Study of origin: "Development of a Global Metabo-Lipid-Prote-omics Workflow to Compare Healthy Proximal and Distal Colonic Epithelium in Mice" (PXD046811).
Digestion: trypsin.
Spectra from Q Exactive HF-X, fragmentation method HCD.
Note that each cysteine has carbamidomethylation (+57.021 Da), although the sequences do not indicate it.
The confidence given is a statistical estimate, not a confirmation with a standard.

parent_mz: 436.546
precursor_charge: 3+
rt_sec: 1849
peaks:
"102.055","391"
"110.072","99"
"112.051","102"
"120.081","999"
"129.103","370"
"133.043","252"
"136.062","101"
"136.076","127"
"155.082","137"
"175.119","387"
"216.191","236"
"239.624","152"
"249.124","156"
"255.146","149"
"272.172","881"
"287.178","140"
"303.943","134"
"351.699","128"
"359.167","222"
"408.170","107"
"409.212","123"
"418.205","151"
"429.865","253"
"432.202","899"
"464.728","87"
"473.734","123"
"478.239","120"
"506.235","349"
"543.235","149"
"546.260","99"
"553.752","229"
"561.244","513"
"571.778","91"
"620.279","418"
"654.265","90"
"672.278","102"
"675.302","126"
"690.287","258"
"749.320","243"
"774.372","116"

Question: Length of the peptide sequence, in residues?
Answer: Residue count: 11.

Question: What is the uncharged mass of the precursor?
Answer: 1306.616 Da. Working: subtract the proton mass 1.00728 from the m/z, then multiply by 3.

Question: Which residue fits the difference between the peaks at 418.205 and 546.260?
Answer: A difference of 128.055 is observed; it matches glutamine (Q), residue mass 128.059.

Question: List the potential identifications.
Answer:
* FEEKVEQGGER, probability 99%

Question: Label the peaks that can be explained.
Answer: [(102.055, "immonium E"), (120.081, "immonium F"), (175.119, "y1"), (249.124, "a2"), (418.205, "y4"), (546.260, "y5"), (571.778, "y10-H2O 2+"), (675.302, "y6"), (774.372, "y7")]
Another precursor seems to contribute: SRDFNEECPR, 3+, precursor 437.19. Ions: y2 272.172, b3 359.167, y3 432.202, b4 506.235, y4 561.244, b5 620.279, y5 690.287, b6 749.320